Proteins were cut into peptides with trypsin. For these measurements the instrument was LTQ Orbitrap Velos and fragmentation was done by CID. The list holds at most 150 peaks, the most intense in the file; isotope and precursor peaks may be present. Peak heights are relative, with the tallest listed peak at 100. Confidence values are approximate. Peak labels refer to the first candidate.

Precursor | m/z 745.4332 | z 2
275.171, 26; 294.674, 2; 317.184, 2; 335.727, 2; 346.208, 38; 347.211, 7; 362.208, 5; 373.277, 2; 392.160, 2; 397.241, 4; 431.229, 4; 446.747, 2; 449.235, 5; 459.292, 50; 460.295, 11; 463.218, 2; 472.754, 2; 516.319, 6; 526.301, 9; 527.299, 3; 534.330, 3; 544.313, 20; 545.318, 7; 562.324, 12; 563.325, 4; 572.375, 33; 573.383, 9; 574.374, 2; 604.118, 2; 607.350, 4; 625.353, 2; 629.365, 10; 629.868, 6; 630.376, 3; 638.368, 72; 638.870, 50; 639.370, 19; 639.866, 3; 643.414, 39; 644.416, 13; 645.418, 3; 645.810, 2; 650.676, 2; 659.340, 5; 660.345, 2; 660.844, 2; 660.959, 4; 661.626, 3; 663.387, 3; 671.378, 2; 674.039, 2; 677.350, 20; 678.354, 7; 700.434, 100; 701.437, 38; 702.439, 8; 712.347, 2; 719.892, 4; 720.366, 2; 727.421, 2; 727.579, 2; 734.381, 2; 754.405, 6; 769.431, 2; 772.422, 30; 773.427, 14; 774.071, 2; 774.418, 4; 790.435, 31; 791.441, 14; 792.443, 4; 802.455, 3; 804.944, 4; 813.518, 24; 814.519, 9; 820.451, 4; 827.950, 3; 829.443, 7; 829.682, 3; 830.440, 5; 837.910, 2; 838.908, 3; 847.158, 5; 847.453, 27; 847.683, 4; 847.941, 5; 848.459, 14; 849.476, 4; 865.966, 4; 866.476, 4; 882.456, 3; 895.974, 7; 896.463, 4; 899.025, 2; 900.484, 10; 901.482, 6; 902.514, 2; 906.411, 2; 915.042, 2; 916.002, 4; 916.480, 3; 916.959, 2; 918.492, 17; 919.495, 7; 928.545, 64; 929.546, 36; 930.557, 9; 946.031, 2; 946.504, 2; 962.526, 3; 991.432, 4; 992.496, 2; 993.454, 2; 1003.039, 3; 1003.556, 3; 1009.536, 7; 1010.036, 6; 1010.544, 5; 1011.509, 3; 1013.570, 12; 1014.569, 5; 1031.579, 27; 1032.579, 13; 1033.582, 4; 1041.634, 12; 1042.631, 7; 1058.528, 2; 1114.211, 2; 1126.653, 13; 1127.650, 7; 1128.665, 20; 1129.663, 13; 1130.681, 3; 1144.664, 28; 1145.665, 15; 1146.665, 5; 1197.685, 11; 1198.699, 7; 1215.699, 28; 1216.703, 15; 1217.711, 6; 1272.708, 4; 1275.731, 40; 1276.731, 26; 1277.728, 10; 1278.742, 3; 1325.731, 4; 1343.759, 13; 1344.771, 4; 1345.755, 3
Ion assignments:
| m/z | ion |
|---|---|
| 275.171 | y3 |
| 346.208 | y4 |
| 459.292 | y5 |
| 572.375 | y6 |
| 643.414 | y7 |
| 700.434 | y8 |
| 813.518 | y9 |
| 928.545 | y10 |
| 1041.634 | y11 |
| 1128.665 | y12 |
| 1275.731 | y13 |
| 638.368 | y13^2 |
| 362.208 | b3 |
| 449.235 | b4 |
| 562.324 | b5 |
| 677.350 | b6 |
| 790.435 | b7 |
| 847.453 | b8 |
| 918.492 | b9 |
| 1031.579 | b10 |
| 1144.664 | b11 |
| 1215.699 | b12 |
| 1272.708 | b13 |
| 1343.759 | b14 |
| 629.365 | y13-H2O^2 |
| 431.229 | b4-H2O |
| 544.313 | b5-H2O |
| 659.340 | b6-H2O |
| 772.422 | b7-H2O |
| 829.443 | b8-H2O |
| 900.484 | b9-H2O |
| 1013.570 | b10-H2O |
| 1126.653 | b11-H2O |
| 1197.685 | b12-H2O |
| 534.330 | a5 |
| 463.218 | FSLD internal |
| 347.211 | y4 13C |
| 460.295 | y5 13C |
| 545.318 | b5-H2O 13C |
| 563.325 | b5 13C |
| 573.383 | y6 13C |
| 629.868 | y13-H2O^2 13C |
| 638.870 | y13^2 13C |
| 639.370 | y13^2 13C2 |
| 639.866 | y13^2 13C3 |
| 644.416 | y7 13C |
| 645.418 | y7 13C2 |
| 660.345 | b6-H2O 13C |
| 678.354 | b6 13C |
| 701.437 | y8 13C |
| 702.439 | y8 13C2 |
| 773.427 | b7-H2O 13C |
| 791.441 | b7 13C |
| 792.443 | b7 13C2 |
| 814.519 | y9 13C |
| 830.440 | b8-H2O 13C |
| 848.459 | b8 13C |
| 901.482 | b9-H2O 13C |
| 919.495 | b9 13C |
| 929.546 | y10 13C |
| 930.557 | y10 13C2 |
| 1014.569 | b10-H2O 13C |
| 1032.579 | b10 13C |
| 1033.582 | b10 13C2 |
| 1042.631 | y11 13C |
| 1127.650 | b11-H2O 13C |
| 1129.663 | y12 13C |
| 1145.665 | b11 13C |
| 1146.665 | b11 13C2 |
| 1216.703 | b12 13C |
| 1217.711 | b12 13C2 |
| 1276.731 | y13 13C |
| 1277.728 | y13 13C2 |
| 1278.742 | y13 13C3 |
| 1344.771 | b14 13C |
Best match: TIFSLDLGALLAGAK
Conf.: confident
Close rivals: none found
Modifications: none
Precursor mass error: -2.2 ppm
Cleavages seen: 13 of 14
Order not shown by the fragments: T1-I2